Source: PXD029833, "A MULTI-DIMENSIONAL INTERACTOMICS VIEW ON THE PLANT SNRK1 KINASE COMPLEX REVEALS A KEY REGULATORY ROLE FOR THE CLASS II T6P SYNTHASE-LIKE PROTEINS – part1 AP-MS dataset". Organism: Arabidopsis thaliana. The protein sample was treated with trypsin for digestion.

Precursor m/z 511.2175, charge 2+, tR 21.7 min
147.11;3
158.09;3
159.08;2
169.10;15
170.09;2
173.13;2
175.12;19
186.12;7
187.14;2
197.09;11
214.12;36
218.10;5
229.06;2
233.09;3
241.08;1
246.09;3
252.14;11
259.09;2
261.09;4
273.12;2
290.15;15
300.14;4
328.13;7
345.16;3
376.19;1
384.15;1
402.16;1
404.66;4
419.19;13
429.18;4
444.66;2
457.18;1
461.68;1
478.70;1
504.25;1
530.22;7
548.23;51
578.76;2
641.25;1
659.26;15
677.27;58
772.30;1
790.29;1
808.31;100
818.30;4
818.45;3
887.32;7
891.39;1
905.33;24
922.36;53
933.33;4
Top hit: VNMEEEDR
Assignment confidence: 99%
Elemental formula: C39H64N12O18S | Calculated monoisotopic mass: 1020.4182 Da | Matched intensity: 85% | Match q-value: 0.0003 | Measured neutral mass: 1020.420 Da | Stretches of unproven order: none
Fragment matches: 175.12 (y1), 290.15 (y2), 419.19 (y3), 548.23 (y4), 677.27 (y5), 808.31 (y6), 404.66 (y6^2), 922.36 (y7), 461.68 (y7^2), 214.12 (b2), 345.16 (b3), 158.09 (y1-NH3), 273.12 (y2-NH3), 402.16 (y3-NH3), 530.22 (y4-H2O), 659.26 (y5-H2O), 905.33 (y7-NH3), 197.09 (b2-NH3), 328.13 (b3-NH3), 457.18 (b4-NH3), 186.12 (a2), 218.10 (NM-CO internal), 233.09 (ME-CO internal), 241.08 (EE-H2O internal), 246.09 (NM internal), 259.09 (EE internal), 261.09 (ME internal)